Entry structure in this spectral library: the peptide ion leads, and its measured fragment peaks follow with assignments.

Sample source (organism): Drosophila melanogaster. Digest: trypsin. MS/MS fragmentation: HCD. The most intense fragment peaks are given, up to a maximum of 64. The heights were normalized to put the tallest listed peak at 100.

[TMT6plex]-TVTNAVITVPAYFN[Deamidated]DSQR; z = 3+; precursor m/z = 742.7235
- [106.1264, 6]
- [110.0716, 3]
- [112.0873, 3] "R-NH3 immonium"
- [116.0710, 4]
- [120.0810, 16] "F immonium"
- [120.7482, 4]
- [136.0758, 22] "Y immonium"
- [138.6140, 5]
- [141.1023, 18] "internal PA-CO"
- [158.0926, 9] "y1-NH3"
- [160.7601, 4]
- [169.0972, 33] "internal PA"
- [173.1285, 3]
- [175.1191, 28] "y1"
- [188.6700, 3]
- [197.1288, 9] "internal VP"
- [198.0875, 4] "internal TN-H2O"
- [207.1128, 5] "internal AY-CO"
- [215.1391, 5] "internal IT"
- [216.0983, 7] "internal TN"
- [217.0818, 3]
- [230.1703, 19] "whole tag"
- [230.1761, 3]
- [235.1080, 4] "internal AY"
- [263.1033, 3] "internal FN[Deamidated]"
- [269.1241, 5]
- [283.1443, 8]
- [286.1517, 4] "y2-NH3"
- [287.1915, 3]
- [296.1971, 4]
- [303.2228, 4] "a1"
- [331.2177, 16] "b1"
- [332.1603, 12] "internal PAY"
- [356.1570, 4]
- [376.2765, 3]
- [378.1301, 5] "internal FN[Deamidated]D"
- [390.2094, 39] "y3"
- [402.2917, 5] "a2"
- [426.1667, 3] "internal YFN[Deamidated]"
- [430.2862, 18] "b2"
- [487.3083, 4]
- [505.2368, 25] "y4"
- [513.3243, 9] "b3-H2O"
- [531.3345, 19] "b3"
- [541.1936, 3] "internal YFN[Deamidated]D"
- [601.3503, 5]
- [617.3829, 10] "a4"
- [620.2628, 5] "y5"
- [622.3411, 5]
- [627.3682, 4] "b4-H2O"
- [645.3774, 77] "b4"
- [688.4202, 19] "a5"
- [716.4146, 100] "b5"
- [735.4254, 3]
- [736.4266, 3]
- [767.3323, 5] "y6"
- [787.4883, 5] "a6"
- [815.4827, 37] "b6"
- [928.5655, 4] "b7"
- [930.3954, 6] "y7"
- [1001.4359, 4] "y8"
- [1011.6019, 5] "b8-H2O"
- [1081.4635, 3] "y9-NH3"
- [1098.4856, 18] "y9"
Posterior probability: 0.99

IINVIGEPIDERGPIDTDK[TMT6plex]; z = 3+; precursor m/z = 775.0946
- [110.0715, 16]
- [120.0810, 12]
- [136.0760, 7]
- [141.1025, 9]
- [147.1130, 9]
- [169.0974, 15]
- [175.1193, 12]
- [183.1495, 19]
- [186.1240, 72] "internal NV-CO"
- [199.1808, 96] "a2"
- [214.1189, 37] "internal NV"
- [227.1029, 7] "internal EP"
- [227.1757, 64] "b2"
- [228.1346, 36] "internal IN"
- [230.1702, 69] "whole tag"
- [248.1811, 8]
- [282.1815, 6]
- [300.1558, 7] "internal IGE"
- [326.1715, 12] "internal PID"
- [327.2031, 22] "internal INV"
- [341.2188, 100] "b3"
- [343.2545, 7]
- [376.2763, 55] "y1"
- [395.2659, 8]
- [412.2926, 17] "a4"
- [440.2873, 18] "b4"
- [491.3044, 7] "y2"
- [565.8235, 11] "y8²⁺"
- [566.3248, 11] "y8²⁺ M+1"
- [592.3519, 41] "y3"
- [621.8414, 7]
- [630.3449, 51] "y9²⁺"
- [661.3276, 9]
- [668.3372, 15] "internal PIDERG"
- [707.3790, 15] "y4"
- [792.9269, 39] "y12²⁺"
- [793.4285, 67] "y12²⁺ M+1"
- [848.3848, 19]
- [884.4122, 8]
- [885.9595, 31] "y14²⁺"
- [886.4605, 66]
- [915.9612, 10]
- [917.5168, 12] "y6"
- [929.5179, 8]
- [942.5015, 18] "y15²⁺"
- [943.0027, 53]
- [974.5388, 22] "y7"
- [985.5437, 10]
- [992.5361, 12]
- [993.5023, 12]
- [1049.5587, 15]
- [1101.5570, 7]
- [1102.5564, 9]
- [1179.5656, 13]
- [1209.5778, 8]
- [1292.6495, 7]
- [1293.6534, 8]
- [1392.6984, 7]
- [1396.6416, 9]
- [1427.7214, 8]
- [1509.7279, 8]
- [1613.7875, 11]
- [1616.7971, 7]
- [1726.8700, 8]
Posterior probability: 0.99

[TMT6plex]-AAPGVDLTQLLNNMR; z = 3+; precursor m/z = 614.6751
- [110.0715, 6]
- [112.0872, 4] "R-NH3 immonium"
- [119.0818, 5]
- [120.0811, 15]
- [136.0760, 30]
- [155.0818, 5] "internal PG"
- [158.0928, 5] "y1-NH3"
- [175.1194, 21] "y1"
- [187.1448, 4] "internal LT-CO"
- [197.1288, 8] "internal LT-H2O"
- [201.1238, 14] "internal DL-CO"
- [212.1034, 8] "internal TQ-H2O"
- [214.1557, 4]
- [215.1033, 4] "internal VD"
- [215.1395, 6] "internal LT"
- [227.8579, 6]
- [228.1347, 6] "internal LN"
- [229.0937, 4] "internal NN"
- [229.1189, 4] "internal DL"
- [230.1140, 8] "internal TQ"
- [230.1705, 16] "whole tag"
- [273.2131, 5] "a1"
- [289.1332, 4] "y2-NH3"
- [301.2078, 19] "b1"
- [306.1605, 5] "y2"
- [312.1557, 6]
- [342.1783, 4] "internal LNN"
- [344.2498, 9] "a2"
- [369.1776, 9] "internal PGVD"
- [371.3566, 7]
- [372.2452, 43] "b2"
- [376.2770, 4]
- [387.3283, 12]
- [403.1769, 5] "y3-NH3"
- [420.2034, 4] "y3"
- [429.2671, 7]
- [477.2861, 3]
- [488.4109, 3]
- [489.4156, 100]
- [498.3238, 3] "a4"
- [517.2191, 7] "y4-NH3"
- [526.3200, 43] "b4"
- [534.2469, 19] "y4"
- [541.4112, 21]
- [542.3519, 6]
- [597.3929, 12] "a5"
- [625.3887, 25] "b5"
- [630.3054, 4] "y5-NH3"
- [631.3535, 4]
- [643.3993, 9]
- [647.3308, 35] "y5"
- [726.3906, 5]
- [740.4159, 76] "b6"
- [760.4151, 28] "y6"
- [794.4173, 4]
- [795.4232, 4]
- [853.4995, 6] "b7"
- [871.4460, 6] "y7-NH3"
- [888.4744, 16] "y7"
- [904.5098, 4]
- [922.4752, 4]
- [936.5352, 5] "b8-H2O"
- [954.5509, 3] "b8"
- [989.5235, 13] "y8"
Posterior probability: 0.99